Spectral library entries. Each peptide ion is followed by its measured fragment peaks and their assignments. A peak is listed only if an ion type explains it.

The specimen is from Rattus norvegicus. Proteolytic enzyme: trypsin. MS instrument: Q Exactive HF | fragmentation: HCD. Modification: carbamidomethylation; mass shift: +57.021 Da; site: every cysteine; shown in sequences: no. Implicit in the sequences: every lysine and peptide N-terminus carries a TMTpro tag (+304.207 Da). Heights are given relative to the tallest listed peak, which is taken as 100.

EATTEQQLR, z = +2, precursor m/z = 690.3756
158.092	23	y1-NH3
175.119	100	y1
213.087	5	int(TE-H2O)
231.097	7	int(TE)
240.098	19	int(EQ-H2O)
257.124	11	int(QQ)
258.108	7	int(EQ)
271.176	7	y2-NH3
288.203	12	y2
305.214	14	intact tag
359.156	7	int(TEQ)
399.235	7	y3-NH3
406.262	11	a1
416.261	8	y3
434.257	33	b1
505.294	15	b2
526.310	8	y4-H2O
527.292	8	y4-NH3
544.320	43	y4
588.331	5	b3-H2O
606.341	24	b3
673.362	9	y5
707.388	15	b4
774.410	8	y6
808.436	4	a5
818.421	5	b5-H2O
836.431	21	b5
875.458	8	y7
946.494	35	y8
964.491	9	b6
1092.547	4	b7
Est. probability: 0.99

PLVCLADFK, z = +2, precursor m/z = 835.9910
120.081	76	Imm-F
305.214	67	intact tag
451.320	100	y1
487.356	24	a2
515.352	38	b2
586.426	9	a3
598.389	22	y2
614.419	19	b3
713.417	8	y3
774.448	13	b4
Est. probability: 0.98

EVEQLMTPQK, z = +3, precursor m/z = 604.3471
198.124	5	int(PQ-CO)
226.119	9	int(PQ)
229.119	5	int(VE)
233.096	10	int(MT)
240.098	8	int(EQ-H2O)
258.109	6	int(EQ)
281.680	8	y2-NH3^2
305.215	33	intact tag
330.206	10	y3-NH3^2
338.719	23	y3^2
406.262	8	a1
434.258	61	b1
451.320	79	y1
505.331	21	a2
533.326	70	b2
561.369	5	y2-H2O
562.353	20	y2-NH3
579.379	29	y2
634.374	7	a3
662.369	71	b3
676.432	48	y3
762.433	15	a4
777.480	7	y4
790.427	100	b4
875.516	7	a5
903.512	20	b5
Est. probability: 0.99

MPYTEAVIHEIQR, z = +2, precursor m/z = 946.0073
136.076	14	Imm-Y
175.119	24	y1
231.099	5	int(TE)
233.128	9	int(PY-CO)
261.123	7	int(PY)
267.109	14	int(HE)
305.214	87	intact tag
344.160	8	int(PYT-H2O)
362.171	8	int(PYT)
362.182	11	int(IHE-H2O)
380.193	21	int(IHE)
408.260	94	a1
416.261	17	y3
436.255	100	b1
479.261	10	int(VIHE)
491.213	9	int(PYTE)
545.303	8	y4
562.251	15	int(PYTEA)
661.321	21	int(PYTEAV)
665.336	10	y5-NH3
682.362	23	y5
696.370	9	b3
795.446	11	y6
926.461	7	b5
965.554	22	y8
997.496	15	b6
1096.563	13	b7
1195.642	6	y10
1209.654	5	b8
1358.703	7	y11
1455.760	47	y12
Est. probability: 0.98

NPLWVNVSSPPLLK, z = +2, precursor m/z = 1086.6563
159.092	12	Imm-W
183.149	8	int(PL-CO)
186.124	2	int(VN-CO)
195.113	2	int(PP)
211.144	10	int(PL)
214.119	5	int(VN)
286.154	2	int(WV)
305.214	26	intact tag
308.197	10	int(PPL)
391.262	18	a1
397.224	8	int(PLW)
400.198	3	int(WVN)
419.258	100	b1
421.281	7	int(PPLL)
451.320	55	y1
496.292	4	int(PLWV)
516.311	19	b2
564.405	29	y2
601.400	25	a3
610.335	4	int(PLWVN)
612.368	4	b3-NH3
629.395	45	b3
677.488	4	y3
709.403	3	int(PLWVNV)
774.541	16	y4
787.479	13	a4
815.475	18	b4
871.594	47	y5
914.543	9	b5
958.624	5	y6
1028.588	6	b6
1045.657	3	y7
1127.651	3	b7
Est. probability: 0.99

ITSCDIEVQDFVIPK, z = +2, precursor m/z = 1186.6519
120.081	6	Imm-F
228.134	2	int(VQ)
229.118	2	int(DI)
243.134	2	int(IE)
244.093	7	int(QD)
263.103	3	int(DF)
276.065	2	int(CD)
305.214	20	intact tag
343.161	5	int(VQD)
358.160	1	int(DIE)
390.303	12	a1
391.161	2	int(QDF)
418.298	25	b1
451.320	21	y1
464.144	3	int(TSCD)
490.229	1	int(VQDF)
518.191	2	int(CDIE)
519.346	7	b2
548.373	100	y2
588.368	1	b3-H2O
606.378	5	b3
661.457	7	y3
738.413	2	a4
766.407	3	b4
881.436	34	b5
994.519	10	b6
1095.568	2	a7
1123.562	20	b7
1222.629	5	b8
1465.715	4	b10
Est. probability: 0.99